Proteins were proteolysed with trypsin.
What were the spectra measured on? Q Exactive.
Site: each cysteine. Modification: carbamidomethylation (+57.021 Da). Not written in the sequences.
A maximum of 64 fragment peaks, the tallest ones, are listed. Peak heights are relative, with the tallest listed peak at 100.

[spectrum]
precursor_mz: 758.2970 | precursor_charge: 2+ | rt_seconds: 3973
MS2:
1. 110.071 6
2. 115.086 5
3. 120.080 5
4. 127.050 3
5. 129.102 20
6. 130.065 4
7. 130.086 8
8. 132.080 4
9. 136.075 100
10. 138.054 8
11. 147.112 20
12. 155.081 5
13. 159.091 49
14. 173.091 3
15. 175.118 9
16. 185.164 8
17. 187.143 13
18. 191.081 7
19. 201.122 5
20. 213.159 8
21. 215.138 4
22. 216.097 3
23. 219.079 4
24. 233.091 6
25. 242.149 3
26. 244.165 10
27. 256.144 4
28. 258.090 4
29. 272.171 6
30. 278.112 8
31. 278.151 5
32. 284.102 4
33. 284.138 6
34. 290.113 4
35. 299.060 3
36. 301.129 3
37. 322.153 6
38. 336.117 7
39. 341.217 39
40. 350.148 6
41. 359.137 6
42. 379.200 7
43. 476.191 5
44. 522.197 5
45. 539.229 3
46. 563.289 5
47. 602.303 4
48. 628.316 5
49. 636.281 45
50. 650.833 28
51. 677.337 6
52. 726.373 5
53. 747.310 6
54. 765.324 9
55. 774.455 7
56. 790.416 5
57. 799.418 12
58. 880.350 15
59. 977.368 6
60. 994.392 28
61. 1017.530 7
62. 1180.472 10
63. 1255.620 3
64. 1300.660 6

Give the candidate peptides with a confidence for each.
GDYWNDEPCTMK
Assignment confidence: 0.99

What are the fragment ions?
129.102 y1-H2O; 130.086 y1-NH3; 136.075 imm Y; 147.112 y1; 159.091 imm W; 258.090 internal PC; 278.151 y2; 301.129 internal WN; 322.153 internal YW-CO; 336.117 b3; 350.148 internal YW; 359.137 internal PCT; 379.200 y3; 522.197 b4; 539.229 y4; 636.281 y5; 747.310 y6-H2O; 765.324 y6; 880.350 y7; 977.368 b8; 994.392 y8; 1180.472 y9

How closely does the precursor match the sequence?
m/z (calc) = 758.2976; error = -0.8 ppm.

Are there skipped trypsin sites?
No site was missed.

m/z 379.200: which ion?
The m/z 379.200 peak is y3, meaning the last 3 residues (TMK), charge 1+.